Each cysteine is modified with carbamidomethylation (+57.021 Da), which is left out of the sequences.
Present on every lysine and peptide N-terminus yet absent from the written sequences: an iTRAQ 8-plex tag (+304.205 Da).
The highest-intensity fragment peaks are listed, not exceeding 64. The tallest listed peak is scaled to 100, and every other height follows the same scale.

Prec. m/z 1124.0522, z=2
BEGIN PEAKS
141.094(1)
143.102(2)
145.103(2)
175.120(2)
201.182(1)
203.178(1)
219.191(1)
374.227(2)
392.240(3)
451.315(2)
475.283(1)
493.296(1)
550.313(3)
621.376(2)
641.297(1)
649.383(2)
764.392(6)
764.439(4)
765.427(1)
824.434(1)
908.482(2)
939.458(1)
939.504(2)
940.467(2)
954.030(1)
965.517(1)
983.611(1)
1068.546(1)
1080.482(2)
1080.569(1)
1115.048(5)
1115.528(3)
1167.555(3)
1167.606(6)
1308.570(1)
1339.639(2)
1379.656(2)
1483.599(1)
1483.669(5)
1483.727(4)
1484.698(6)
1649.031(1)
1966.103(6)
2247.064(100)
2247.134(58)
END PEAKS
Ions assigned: 175.12 y1, 392.24 b1, 475.28 b2-H2O, 493.30 b2, 550.31 b3, 641.30 y5, 649.38 b4, 939.46 y8, 1115.05 p-H2O^2, 1115.53 p-NH3^2, 1167.61 y10, 1339.64 y12, 1379.66 b12, 1483.67 y14
Top hit: STGVDGSGDVEANLATMYR [0.90]
Chemical formula: C86[13C]7H151N26[15N]O35S; Calculated mass: 2246.0792 Da; Precursor error: +4.7 ppm; Cleavages seen: 11 of 18; Observed mass: 2246.090 Da; Residues whose order the peaks leave open: G6-S7, G8-D9, V10-E11, N13-L14, A15-Y18

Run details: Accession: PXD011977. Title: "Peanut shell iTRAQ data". Sample from Arachis hypogaea. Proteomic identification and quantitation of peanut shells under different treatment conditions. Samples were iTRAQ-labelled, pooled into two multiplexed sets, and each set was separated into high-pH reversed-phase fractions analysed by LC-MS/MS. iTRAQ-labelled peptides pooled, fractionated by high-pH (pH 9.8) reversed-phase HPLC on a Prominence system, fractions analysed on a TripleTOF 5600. The sample: run type: fraction series; material: shell; extract: high-pH reversed-phase peptide fraction; itraq channels: mixed treatment conditions. Peptides were generated by digestion with trypsin. Run on TripleTOF 5600.